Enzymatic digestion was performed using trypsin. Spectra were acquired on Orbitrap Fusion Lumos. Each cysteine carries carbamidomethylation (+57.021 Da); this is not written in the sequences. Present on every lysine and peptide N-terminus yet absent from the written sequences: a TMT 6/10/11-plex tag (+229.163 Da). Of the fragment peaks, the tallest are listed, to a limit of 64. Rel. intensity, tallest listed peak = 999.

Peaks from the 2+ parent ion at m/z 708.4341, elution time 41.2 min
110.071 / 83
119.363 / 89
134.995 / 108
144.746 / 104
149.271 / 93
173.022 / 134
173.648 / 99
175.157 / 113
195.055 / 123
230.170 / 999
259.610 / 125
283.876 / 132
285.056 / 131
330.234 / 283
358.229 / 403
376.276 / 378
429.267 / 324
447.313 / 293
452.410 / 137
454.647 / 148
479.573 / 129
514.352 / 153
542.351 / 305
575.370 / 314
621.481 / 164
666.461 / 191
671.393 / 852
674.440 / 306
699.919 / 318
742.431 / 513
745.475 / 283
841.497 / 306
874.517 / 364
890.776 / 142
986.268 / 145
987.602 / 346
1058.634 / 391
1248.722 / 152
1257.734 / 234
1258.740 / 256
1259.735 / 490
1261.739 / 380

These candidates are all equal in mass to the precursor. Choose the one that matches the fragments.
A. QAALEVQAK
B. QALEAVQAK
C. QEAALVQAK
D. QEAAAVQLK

B, QALEAVQAK. Number of matched b and y ions: 10 for A, 14 for B, 8 for C and 3 for D.

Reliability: 99%
Identified fragments: [(376.276, "y1"), (447.313, "y2"), (575.370, "y3"), (674.440, "y4"), (745.475, "y5"), (874.517, "y6"), (987.602, "y7"), (1058.634, "y8"), (358.229, "b1"), (429.267, "b2"), (542.351, "b3"), (671.393, "b4"), (742.431, "b5"), (841.497, "b6"), (330.234, "a1"), (514.352, "a3"), (699.919, "p-17^2"), (230.170, "cleaved tag")]